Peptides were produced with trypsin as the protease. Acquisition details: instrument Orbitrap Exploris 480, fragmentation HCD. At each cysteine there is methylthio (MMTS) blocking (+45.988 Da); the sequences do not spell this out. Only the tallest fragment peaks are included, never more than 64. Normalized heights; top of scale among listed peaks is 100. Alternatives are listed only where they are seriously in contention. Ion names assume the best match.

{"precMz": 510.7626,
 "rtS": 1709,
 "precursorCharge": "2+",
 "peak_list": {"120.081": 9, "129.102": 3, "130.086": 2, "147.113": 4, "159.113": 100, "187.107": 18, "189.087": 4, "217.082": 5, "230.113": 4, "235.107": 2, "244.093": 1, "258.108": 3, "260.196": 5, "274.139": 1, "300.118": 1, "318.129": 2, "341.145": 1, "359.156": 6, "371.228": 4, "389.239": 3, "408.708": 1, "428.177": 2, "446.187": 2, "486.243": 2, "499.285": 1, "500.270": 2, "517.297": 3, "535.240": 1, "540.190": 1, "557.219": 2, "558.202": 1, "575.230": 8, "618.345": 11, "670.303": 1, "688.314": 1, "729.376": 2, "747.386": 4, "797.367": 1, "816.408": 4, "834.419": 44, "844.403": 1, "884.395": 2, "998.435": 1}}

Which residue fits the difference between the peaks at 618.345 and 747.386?
The peaks are 129.041 apart, matching glutamate (E) with residue mass 129.043.

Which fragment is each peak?
147.11 y_1+; 260.20 y_2+; 389.24 y_3+; 517.30 y_4+; 618.35 y_5+; 747.39 y_6+; 834.42 y_7+; 187.11 b_2+; 274.14 b_3+; 129.10 y_1-H2O+; 130.09 y_1-NH3+; 371.23 y_3-H2O+; 499.29 y_4-H2O+; 500.27 y_4-NH3+; 729.38 y_6-H2O+; 816.41 y_7-H2O+; 408.71 y_7-H2O++; 159.11 a_2+; 189.09 SE-CO internal; 217.08 SE internal; 230.11 TQ internal; 258.11 QE internal; 300.12 SET-H2O internal; 318.13 SET internal; 341.15 ETQ-H2O internal; 359.16 ETQ internal; 446.19 SETQ internal

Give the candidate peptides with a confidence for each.
SVSETQELK
Estimated probability: 99%